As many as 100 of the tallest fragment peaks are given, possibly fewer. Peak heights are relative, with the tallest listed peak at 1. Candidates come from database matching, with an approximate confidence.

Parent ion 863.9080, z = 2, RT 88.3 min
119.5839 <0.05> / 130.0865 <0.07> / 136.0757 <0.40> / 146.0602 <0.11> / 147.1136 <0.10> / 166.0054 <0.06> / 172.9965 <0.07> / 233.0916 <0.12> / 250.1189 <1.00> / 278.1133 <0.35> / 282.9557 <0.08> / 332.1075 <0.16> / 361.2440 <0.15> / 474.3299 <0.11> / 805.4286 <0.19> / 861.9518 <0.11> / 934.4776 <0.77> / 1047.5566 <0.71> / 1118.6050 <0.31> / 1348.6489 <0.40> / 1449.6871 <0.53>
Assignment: NYTDDAIETDDLTIK
Probability: 99%
Lower-ranked matches: n/a
PTMs: none | Monoisotopic mass: 1725.7945 Da | Precursor mass error: +4.0 ppm | Intensity explained: 90% | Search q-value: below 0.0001 | From protein: Proteasome subunit alpha type-7 (Psma7, Q9Z2U0) | Location: 175-189 | Taxon: Mus musculus | Observed mass: 1725.801 Da
Peak labels:
m/z 250.1189: a2
m/z 934.4776: y8
m/z 1047.5566: y9
m/z 1449.6871: y13
m/z 1348.6489: y12
m/z 136.0757: immonium Y
m/z 278.1133: b2
m/z 1118.6050: y10
m/z 805.4286: y7
m/z 332.1075: int TDD
m/z 361.2440: y3
m/z 474.3299: y4
m/z 147.1136: y1
m/z 130.0865: y1-NH3

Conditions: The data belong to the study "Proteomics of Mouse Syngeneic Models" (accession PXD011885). Sample: Mus musculus. Sample conditions: strain: LLCsr; tumor type: lung cancer; extract: membrane-enriched fraction. Proteins were digested with trypsin. Spectra from Q Exactive, fragmentation method HCD.